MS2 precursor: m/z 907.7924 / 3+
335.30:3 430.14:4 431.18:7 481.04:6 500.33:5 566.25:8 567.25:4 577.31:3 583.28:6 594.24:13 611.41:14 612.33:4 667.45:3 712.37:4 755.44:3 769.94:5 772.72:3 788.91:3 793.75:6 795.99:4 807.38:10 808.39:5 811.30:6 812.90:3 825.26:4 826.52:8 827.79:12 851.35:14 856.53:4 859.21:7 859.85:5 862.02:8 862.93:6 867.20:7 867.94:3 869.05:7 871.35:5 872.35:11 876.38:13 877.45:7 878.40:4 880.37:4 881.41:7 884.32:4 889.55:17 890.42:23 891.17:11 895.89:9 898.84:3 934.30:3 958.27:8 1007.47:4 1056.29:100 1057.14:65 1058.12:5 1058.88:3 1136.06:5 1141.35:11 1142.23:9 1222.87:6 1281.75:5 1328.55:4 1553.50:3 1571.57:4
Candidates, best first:
- YNM[Dioxidation]GLPVDFDQYNELHLPAVILK, toss-up
Peak identities: b5-NH3 = 594.24 | b5 = 611.41 | b5 iso1 = 612.33 | b7 = 807.38 | b7 iso1 = 808.39 | b14++ = 859.85 | y8 = 890.42 | y16++ = 958.27 | y17++ = 1007.47 | y18++ = 1056.29 | y20++ = 1141.35

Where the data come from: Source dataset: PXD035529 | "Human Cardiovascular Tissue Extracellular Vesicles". Tissue enzymatic digestion, serial (ultra)centrifugation, iodixanol density-gradient EV isolation; peptides on Easy-nLC1000 with C18 trap and EASY-Spray column, 90 min gradient, Orbitrap Fusion Lumos, CID ion-trap MS/MS, iodixanol mass excluded. Sample details: organism: Homo sapiens; material: carotid artery tissue extracellular vesicles. Cleavage enzyme: trypsin. Precursors were fragmented using CID; instrument: Orbitrap Fusion Lumos. Fragment tolerance: 0.5 m/z.